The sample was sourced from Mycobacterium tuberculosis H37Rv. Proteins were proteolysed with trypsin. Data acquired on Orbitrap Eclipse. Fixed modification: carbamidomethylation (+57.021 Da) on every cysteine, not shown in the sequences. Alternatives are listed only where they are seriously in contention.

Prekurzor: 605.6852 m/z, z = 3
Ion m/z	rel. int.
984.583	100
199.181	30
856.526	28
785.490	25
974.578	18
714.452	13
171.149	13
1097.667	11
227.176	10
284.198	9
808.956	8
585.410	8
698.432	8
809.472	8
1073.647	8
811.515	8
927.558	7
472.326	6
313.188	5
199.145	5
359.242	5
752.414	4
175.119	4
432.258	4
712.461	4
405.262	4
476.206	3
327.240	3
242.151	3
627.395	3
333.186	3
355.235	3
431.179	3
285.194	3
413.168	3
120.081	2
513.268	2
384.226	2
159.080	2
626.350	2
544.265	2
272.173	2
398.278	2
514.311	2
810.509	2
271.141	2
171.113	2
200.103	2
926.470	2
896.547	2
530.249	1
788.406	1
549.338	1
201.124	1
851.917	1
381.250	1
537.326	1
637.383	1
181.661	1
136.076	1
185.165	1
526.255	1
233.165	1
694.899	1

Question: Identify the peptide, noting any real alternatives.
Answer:
* VVLDDSLVYLALNKPR: secure

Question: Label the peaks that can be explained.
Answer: [(974.578, "y_8"), (171.149, "a_2"), (808.956, "y_14++"), (698.432, "y_6"), (1073.647, "y_9"), (811.515, "y_7"), (199.145, "b_2"), (752.414, "y_13++"), (175.119, "y_1"), (627.395, "y_5"), (431.179, "internal LDDS"), (272.173, "y_2"), (514.311, "y_4"), (537.326, "y_9++"), (637.383, "y_11++"), (136.076, "immonium Y"), (694.899, "y_12++")]
Apparently also in the isolation window: ILGAAAELIALR, 2+, precursor 605.88. Ions: b_2 227.176, b_3 284.198, b_4 355.235, y_3 359.242, y_4 472.326, y_5 585.410, b_7 626.350, y_6 714.452, y_7 785.490, y_8 856.526, y_9 927.558, y_10 984.583, y_11 1097.667